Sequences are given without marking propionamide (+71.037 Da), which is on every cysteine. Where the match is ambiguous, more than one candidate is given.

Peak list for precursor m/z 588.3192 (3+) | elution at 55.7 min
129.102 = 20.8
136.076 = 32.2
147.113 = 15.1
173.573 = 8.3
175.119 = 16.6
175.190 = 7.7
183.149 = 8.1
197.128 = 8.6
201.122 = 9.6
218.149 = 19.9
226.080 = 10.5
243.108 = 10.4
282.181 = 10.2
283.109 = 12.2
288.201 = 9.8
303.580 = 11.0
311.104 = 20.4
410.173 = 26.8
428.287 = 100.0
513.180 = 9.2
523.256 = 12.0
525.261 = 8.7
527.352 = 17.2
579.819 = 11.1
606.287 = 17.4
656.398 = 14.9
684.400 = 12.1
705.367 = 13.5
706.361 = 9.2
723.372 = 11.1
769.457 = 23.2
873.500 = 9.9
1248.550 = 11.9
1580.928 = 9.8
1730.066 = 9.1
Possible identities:
1. M(ox)YVLTVAAENQVPLAK - 99%
PTMs: oxidation on M1 | Chemical formula: C79H131N19O24S | Precursor error: +1.3 ppm | Intensity explained: 65% | Bond coverage: 9 of 15 | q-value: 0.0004 | From protein: Cadherin-2 (CDH2, P19534) | Position in protein: 457-472 | Taxon: Bos taurus | Order not fixed by the main ion series: M1-Y2, T5-V6, A7-E9, N10-Q11, P13-L14
Annotation:
428.287 → y4
136.076 → imm(Y)
410.173 → b3
769.457 → y7
129.102 → y1-H2O
311.104 → b2
218.149 → y2
527.352 → y5
147.113 → y1
705.367 → b6-H2O
283.109 → a2
523.256 → b4
723.372 → b6
243.108 → internal NQ
282.181 → internal PLA
201.122 → y2-NH3
197.128 → internal VP

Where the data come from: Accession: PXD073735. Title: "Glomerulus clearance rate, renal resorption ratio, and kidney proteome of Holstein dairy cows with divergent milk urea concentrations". Taxon: Bos taurus. Kidney cortex and medulla powder was lysed, separated by SDS-PAGE, and each lane cut into 10 slices for in-gel trypsin digestion. Peptides were run on EASY-nLC 1200 C18 nanoLC with a Q Exactive HF Orbitrap; slice data merged per animal. Sample details: strain: German Holstein; material: kidney cortex and medulla; medium: total mixed ration, 15% crude protein. The protease used was trypsin. Measured on Q Exactive HF.